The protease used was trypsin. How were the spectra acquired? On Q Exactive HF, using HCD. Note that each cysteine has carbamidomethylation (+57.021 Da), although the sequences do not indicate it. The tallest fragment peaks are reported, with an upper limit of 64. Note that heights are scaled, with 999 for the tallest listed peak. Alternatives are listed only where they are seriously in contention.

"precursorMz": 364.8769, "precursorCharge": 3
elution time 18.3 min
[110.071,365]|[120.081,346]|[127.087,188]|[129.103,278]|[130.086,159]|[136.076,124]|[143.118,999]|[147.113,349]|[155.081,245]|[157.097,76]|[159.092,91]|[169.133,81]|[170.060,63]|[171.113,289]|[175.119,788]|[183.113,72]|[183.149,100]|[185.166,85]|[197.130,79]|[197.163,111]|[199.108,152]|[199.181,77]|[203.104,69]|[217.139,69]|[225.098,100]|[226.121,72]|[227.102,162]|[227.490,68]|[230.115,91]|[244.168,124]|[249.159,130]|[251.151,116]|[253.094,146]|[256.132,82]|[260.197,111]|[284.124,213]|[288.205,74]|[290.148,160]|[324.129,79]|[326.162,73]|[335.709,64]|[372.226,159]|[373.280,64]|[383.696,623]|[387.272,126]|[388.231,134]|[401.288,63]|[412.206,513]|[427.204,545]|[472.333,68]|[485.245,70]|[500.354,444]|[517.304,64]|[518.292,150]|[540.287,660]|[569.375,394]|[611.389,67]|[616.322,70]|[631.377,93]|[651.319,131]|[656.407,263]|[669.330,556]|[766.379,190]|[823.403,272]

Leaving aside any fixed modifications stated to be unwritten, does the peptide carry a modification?
Modifications to report: none.

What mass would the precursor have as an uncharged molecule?
1091.609 Da, the result of (m/z minus 1.00728) times 3.

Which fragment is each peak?
- y1, 175.12
- y2, 288.21
- y3, 401.29
- y4, 472.33
- y5, 569.38
- y6, 656.41
- y7-H2O^2, 388.23
- H immonium, 110.07

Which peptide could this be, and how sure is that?
IADHSPALLR - 99%
Probable second peptide in the scan: GLVGPELHDR, 3+, precursor 364.86. Ions: b2 171.11, y2 290.15, y3 427.20, y4 540.29, y5 669.33, y6 766.38, y7 823.40